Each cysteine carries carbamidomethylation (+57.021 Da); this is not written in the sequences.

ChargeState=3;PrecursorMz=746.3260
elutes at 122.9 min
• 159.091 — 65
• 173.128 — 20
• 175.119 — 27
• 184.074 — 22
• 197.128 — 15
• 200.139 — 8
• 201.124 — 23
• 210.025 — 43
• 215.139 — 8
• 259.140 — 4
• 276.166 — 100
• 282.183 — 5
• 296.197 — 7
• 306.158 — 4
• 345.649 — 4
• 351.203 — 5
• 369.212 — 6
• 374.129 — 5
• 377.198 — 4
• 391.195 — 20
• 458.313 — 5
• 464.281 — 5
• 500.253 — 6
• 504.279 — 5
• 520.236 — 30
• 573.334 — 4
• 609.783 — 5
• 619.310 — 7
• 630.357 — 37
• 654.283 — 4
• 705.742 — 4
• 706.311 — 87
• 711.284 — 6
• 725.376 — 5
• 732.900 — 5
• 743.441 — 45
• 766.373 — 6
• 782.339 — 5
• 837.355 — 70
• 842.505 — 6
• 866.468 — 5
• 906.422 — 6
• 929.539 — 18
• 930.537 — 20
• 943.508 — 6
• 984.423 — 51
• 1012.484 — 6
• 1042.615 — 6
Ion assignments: b2 276.166, y5 706.311, y6 837.355, immonium W 159.091, y7 984.423, y4 520.236, y1 175.119, b3 391.195, b5 619.310, b6 766.373, b4 504.279, b2-NH3 259.140
What it could be:
1. FKDIDFEDGWFMWEDTR (prob. 0.99)
Precursor error: -0.4 ppm
Bond coverage: 10 of 16
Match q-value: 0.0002
Peptide ends: one end was not made by the enzyme
Residues the ladder does not order: F1-K2, E7-W10, E14-T16

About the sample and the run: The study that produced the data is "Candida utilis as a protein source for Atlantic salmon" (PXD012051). Organism: Salmo salar. Sample details: material: blood plasma. The proteins were cleaved with trypsin. Spectra from Q Exactive.